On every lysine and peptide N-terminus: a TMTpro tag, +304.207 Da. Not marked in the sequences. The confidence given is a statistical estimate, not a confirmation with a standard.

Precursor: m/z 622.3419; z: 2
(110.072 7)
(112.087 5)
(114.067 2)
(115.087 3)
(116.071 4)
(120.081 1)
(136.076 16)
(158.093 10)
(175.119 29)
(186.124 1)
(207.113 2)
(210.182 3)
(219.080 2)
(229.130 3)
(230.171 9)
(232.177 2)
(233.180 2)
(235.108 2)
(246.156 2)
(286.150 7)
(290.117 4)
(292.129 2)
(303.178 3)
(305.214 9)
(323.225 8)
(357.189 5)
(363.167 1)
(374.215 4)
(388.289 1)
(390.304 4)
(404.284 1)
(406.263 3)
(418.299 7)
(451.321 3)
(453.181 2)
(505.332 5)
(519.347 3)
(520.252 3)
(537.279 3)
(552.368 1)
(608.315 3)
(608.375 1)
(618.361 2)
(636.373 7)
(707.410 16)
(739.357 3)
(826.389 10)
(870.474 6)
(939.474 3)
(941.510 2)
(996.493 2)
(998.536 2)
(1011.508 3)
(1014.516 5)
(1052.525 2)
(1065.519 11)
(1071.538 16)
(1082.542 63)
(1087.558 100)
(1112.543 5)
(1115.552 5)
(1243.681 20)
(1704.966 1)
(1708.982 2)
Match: LSMAYAGAR
Chance of being right: 99%
Other possibilities: none close
Elemental formula: C48[13C]7H91N13[15N]2O15S; Theoretical neutral mass: 1242.6715 Da; Cleavages seen: 8 of 8; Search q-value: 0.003; Precursor neutral mass: 1242.669 Da; Specificity: one end was not made by the enzyme
Peaks accounted for: 175.12 [y1], 246.16 [y2], 303.18 [y3], 374.22 [y4], 537.28 [y5], 608.32 [y6], 739.36 [y7], 826.39 [y8], 418.30 [b1], 505.33 [b2], 636.37 [b3], 707.41 [b4], 870.47 [b5], 941.51 [b6], 998.54 [b7], 158.09 [y1-NH3], 229.13 [y2-NH3], 286.15 [y3-NH3], 357.19 [y4-NH3], 520.25 [y5-NH3], 618.36 [b3-H2O], 390.30 [a1], 608.38 [a3], 1243.68 [parent], 290.12 [int(SMA)], 292.13 [int(YAG)], 363.17 [int(AYAG)], 453.18 [int(SMAY)], 112.09 [imm(R-NH3)], 136.08 [imm(Y)], 305.21 [cleaved tag]

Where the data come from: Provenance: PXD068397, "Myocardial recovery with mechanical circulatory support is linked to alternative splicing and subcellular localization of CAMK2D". Species sampled: Homo sapiens. Digested with trypsin. Tandem mass spectra were obtained on Q Exactive HF-X. Processing: isotope clusters collapsed and converted to charge 1; other peaks left as measured.